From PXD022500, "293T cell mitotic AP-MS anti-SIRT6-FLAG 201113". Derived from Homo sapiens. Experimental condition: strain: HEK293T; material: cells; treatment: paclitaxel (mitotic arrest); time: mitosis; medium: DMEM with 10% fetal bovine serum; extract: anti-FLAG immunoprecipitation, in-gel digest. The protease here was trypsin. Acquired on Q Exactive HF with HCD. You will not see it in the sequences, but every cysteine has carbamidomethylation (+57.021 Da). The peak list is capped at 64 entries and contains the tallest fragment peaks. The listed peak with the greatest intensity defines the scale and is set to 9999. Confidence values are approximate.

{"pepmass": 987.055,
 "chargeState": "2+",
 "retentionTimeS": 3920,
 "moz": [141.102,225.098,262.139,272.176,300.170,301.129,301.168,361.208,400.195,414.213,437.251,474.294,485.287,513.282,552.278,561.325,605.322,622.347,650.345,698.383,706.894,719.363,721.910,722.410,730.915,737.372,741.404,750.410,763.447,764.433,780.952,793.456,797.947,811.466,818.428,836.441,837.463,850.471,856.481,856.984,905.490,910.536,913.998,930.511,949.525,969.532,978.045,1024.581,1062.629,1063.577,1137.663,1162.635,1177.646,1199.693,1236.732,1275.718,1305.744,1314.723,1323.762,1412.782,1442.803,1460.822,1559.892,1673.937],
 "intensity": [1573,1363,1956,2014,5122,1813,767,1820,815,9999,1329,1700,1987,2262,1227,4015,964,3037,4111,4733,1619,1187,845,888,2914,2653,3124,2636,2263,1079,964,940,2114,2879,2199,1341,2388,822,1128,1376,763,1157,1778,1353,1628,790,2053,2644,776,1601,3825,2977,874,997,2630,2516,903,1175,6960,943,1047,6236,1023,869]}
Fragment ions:
414.21	b3
1323.76	y12
1460.82	y13
300.17	b2
698.38	y6
650.35	b5
561.33	y5
1137.66	y10
741.40	b13-18^2
622.35	a5
1162.64	b10
730.92	y13^2
811.47	y7
737.37	b6
1024.58	y9
750.41	b13^2
1236.73	y11
1275.72	b11
837.46	y15^2
513.28	b4
818.43	b7-18
797.95	b14-18^2
978.05	precursor-18^2
272.18	a2
485.29	a4
262.14	y2
361.21	y3
301.13	internal WN
914.00	b16^2
474.29	y4
949.53	b8
706.89	b12^2
1063.58	b9
856.98	b15^2 13C
225.10	internal HS
930.51	y16^2
836.44	b7
437.25	internal HSVL
719.36	b6-18
910.54	y8
856.48	b15^2
1442.80	y13-18
1559.89	y14
1412.78	b12
793.46	y7-18
1305.74	y12-18
722.41	y13-18^2 13C
1673.94	y15
721.91	y13-18^2
400.20	internal WNV
905.49	b16-17^2
Proposed sequence: IWNVHSVLNVLHSLVDK (99%)
Mods: none
Calculated monoisotopic mass: 1972.0894 Da
Share of listed intensity explained: 89%
Cleavages seen: 16 of 16
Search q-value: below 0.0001
Source protein: Eukaryotic translation initiation factor 3 subunit L (EIF3L, Q9Y262)
Residues: 221-237
Organism: Homo sapiens